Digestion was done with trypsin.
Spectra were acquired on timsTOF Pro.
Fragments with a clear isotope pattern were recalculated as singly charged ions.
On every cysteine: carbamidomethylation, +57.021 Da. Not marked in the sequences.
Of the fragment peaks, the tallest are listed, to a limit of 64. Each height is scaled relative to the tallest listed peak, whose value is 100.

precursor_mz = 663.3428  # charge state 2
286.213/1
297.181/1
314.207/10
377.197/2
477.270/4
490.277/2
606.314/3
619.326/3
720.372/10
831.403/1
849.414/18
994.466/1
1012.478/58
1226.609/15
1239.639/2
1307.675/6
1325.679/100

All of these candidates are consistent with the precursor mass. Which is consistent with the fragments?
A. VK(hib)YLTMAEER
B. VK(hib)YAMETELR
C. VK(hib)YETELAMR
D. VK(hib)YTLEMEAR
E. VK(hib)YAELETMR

C - VK(hib)YETELAMR.

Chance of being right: 0.90
Fragment annotation: 377.20 = y3 | 490.28 = y4 | 619.33 = y5 | 720.37 = y6 | 849.41 = y7 | 1012.48 = y8 | 1226.61 = y9 | 314.21 = b2 | 477.27 = b3 | 606.31 = b4 | 831.40 = y7-H2O | 994.47 = y8-H2O | 297.18 = b2-NH3 | 286.21 = a2 | 1325.68 = precursor